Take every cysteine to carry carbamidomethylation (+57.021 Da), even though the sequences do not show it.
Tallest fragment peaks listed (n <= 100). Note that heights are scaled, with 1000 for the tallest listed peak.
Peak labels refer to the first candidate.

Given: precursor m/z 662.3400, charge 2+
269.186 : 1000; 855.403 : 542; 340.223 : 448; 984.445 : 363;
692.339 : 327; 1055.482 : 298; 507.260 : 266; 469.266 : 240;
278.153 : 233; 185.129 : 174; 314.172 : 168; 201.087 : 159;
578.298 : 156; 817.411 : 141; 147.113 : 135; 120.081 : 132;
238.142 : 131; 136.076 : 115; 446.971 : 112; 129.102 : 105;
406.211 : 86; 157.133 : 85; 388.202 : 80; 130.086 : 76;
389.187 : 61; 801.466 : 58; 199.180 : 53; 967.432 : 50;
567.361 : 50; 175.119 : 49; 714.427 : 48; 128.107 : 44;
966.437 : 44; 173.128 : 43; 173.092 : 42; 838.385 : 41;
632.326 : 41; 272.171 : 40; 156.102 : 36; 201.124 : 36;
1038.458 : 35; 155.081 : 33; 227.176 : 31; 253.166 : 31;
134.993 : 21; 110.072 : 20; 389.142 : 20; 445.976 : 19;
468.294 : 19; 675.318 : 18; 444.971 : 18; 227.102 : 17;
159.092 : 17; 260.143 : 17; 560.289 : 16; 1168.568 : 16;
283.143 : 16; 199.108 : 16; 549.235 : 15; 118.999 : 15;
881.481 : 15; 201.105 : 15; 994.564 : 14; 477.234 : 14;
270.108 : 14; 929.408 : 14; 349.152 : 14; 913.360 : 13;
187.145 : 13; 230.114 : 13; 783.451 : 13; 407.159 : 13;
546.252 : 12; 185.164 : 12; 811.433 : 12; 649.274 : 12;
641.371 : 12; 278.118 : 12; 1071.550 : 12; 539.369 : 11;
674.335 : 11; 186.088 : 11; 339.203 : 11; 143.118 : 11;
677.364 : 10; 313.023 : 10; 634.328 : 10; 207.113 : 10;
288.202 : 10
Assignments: 147.11 -> y1 +K; 278.15 -> y2 +M; 406.21 -> y3 +Q; 507.26 -> y4 +T; 578.30 -> y5 +A; 692.34 -> y6 +N; 855.40 -> y7 +Y; 984.45 -> y8 +E; 1055.48 -> y9 +A; 1168.57 -> y10 +L; 156.10 -> b1 +[Acetyl]-L; 269.19 -> b2 +L; 340.22 -> b3 +A; 469.27 -> b4 +E; 632.33 -> b5 +Y; 817.41 -> b7 +NA; 129.10 -> y1-H2O; 130.09 -> y1-NH3; 260.14 -> y2-H2O; 388.20 -> y3-H2O; 389.19 -> y3-NH3; 560.29 -> y5-H2O; 674.34 -> y6-H2O; 675.32 -> y6-NH3; 966.44 -> y8-H2O; 1038.46 -> y9-NH3; 128.11 -> a1; 155.08 -> internal-AT-H2O; 157.13 -> internal-LA-CO; 173.09 -> internal-AT; 185.13 -> internal-LA; 186.09 -> internal-NA; 201.09 -> internal-AE; 230.11 -> internal-TQ; 314.17 -> internal-LAE; 349.15 -> internal-YNA; 389.14 -> internal-EYN-H2O; 407.16 -> internal-EYN; 477.23 -> internal-LAEY; 136.08 -> Y immonium; 967.43 -> y8-H2O M+1
Candidate: [Acetyl]-LLAEYNATQMK (strong)
PTMs: acetylation on the N-terminus
Molecular formula: C58H94N14O19S
Theoretical neutral mass: 1322.6540 Da
Explained intensity: 81%
Species: Homo sapiens
Residues the ladder does not order: none

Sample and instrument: This sample is of Homo sapiens origin. The digestion used trypsin. MS2 fragmentation method: HCD.